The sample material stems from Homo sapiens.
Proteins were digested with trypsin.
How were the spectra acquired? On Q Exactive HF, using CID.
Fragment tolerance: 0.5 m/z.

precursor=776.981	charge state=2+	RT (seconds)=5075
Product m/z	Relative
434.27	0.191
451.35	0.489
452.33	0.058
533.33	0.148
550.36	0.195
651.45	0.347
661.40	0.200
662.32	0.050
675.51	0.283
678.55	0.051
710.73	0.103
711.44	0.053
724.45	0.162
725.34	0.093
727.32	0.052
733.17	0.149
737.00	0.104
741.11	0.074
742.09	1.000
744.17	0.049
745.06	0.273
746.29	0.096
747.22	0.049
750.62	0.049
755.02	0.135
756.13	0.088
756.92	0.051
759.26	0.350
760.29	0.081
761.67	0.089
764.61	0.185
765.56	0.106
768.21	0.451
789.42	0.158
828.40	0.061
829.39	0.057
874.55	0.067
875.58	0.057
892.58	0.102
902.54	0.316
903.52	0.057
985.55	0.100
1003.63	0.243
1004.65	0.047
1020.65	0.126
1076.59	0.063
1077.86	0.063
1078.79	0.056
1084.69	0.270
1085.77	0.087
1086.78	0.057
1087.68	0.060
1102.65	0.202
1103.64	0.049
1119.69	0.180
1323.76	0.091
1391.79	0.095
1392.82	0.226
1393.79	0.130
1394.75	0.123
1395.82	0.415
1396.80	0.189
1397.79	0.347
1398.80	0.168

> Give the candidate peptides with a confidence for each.
[+304.2071]-EVQQLTVK[+304.2071] [99%]

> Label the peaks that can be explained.
451.35 = y1, 550.36 = y2, 651.45 = y3, 764.61 = y4, 892.58 = y5, 1020.65 = y6, 1119.69 = y7, 434.27 = b1, 533.33 = b2, 661.40 = b3, 789.42 = b4, 902.54 = b5, 1003.63 = b6, 1102.65 = b7, 985.55 = b6-H2O, 1084.69 = b7-H2O, 768.21 = precursor-H2O++, 452.33 = y1 isotope, 662.32 = b3 isotope, 765.56 = y4 isotope, 903.52 = b5 isotope, 1004.65 = b6 isotope, 1085.77 = b7-H2O isotope, 1103.64 = b7 isotope

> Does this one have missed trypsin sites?
Missed cleavages: none.

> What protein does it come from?
DNA topoisomerase 2-binding protein 1 (TOPBP1, Q92547), residues 217 to 224.

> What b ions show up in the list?
b1, b2, b3, b4, b5, b6 and b7.

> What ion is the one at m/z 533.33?
That's b2 at m/z 533.33, in other words the first 2 residues (EV), charge 1+.